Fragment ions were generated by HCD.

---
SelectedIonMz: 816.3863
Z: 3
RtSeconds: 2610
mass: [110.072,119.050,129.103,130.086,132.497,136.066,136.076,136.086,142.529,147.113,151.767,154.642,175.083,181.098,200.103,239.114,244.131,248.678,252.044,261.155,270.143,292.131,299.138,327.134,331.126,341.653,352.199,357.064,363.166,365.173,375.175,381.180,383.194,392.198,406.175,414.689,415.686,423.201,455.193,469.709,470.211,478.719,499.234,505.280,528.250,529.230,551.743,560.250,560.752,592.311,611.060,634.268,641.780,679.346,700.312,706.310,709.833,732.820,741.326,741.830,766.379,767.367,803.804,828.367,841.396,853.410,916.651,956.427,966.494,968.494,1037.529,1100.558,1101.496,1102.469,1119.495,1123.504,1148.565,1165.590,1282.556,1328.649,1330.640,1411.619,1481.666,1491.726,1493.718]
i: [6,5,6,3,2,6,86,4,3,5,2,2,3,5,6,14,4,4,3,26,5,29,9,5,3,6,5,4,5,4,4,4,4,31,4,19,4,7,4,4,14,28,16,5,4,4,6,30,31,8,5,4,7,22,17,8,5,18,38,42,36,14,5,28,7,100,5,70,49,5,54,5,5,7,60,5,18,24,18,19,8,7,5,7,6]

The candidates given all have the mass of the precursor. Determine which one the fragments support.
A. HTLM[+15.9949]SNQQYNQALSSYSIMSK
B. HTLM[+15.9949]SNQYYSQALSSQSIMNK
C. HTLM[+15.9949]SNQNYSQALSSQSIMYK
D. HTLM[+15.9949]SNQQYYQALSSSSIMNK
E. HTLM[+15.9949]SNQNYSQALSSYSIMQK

D (HTLM[+15.9949]SNQQYYQALSSSSIMNK).

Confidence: confident, 99%
Fragment ions:
- 147.113: y1 +K
- 261.155: y2 +N
- 392.198: y3 +M
- 505.280: y4 +I
- 592.311: y5 +S
- 679.346: y6 +S
- 766.379: y7 +S
- 853.410: y8 +S
- 966.494: y9 +L
- 1037.529: y10 +A
- 1165.590: y11 +Q
- 1328.649: y12 +Y
- 1491.726: y13 +Y
- 239.114: b2 +HT
- 352.199: b3 +L
- 499.234: b4 +M[+15.9949]
- 700.312: b6 +SN
- 828.367: b7 +Q
- 414.689: b7++
- 956.427: b8 +Q
- 478.719: b8++
- 1119.495: b9 +Y
- 560.250: b9++
- 1282.556: b10 +Y
- 641.780: b10++
- 1481.666: b12 +QA
- 741.326: b12++
- 841.396: b14++ +LS
- 129.103: y1-H2O
- 130.086: y1-NH3
- 244.131: y2-NH3
- 375.175: y3-NH3
- 1148.565: y11-NH3
- 341.653: b6-H2O++
- 406.175: b7-NH3++
- 469.709: b8-H2O++
- 470.211: b8-NH3++
- 1101.496: b9-H2O
- 1102.469: b9-NH3
- 551.743: b9-NH3++
- 732.820: b12-NH3++
- 200.103: int QA
- 292.131: int QY
- 299.138: int YY-CO
- 327.134: int YY
- 363.166: int YQA
- 455.193: int QYY
- 110.072: imm. H
- 136.076: imm. Y
- 560.752: b9++ iso1
- 741.830: b12++ iso1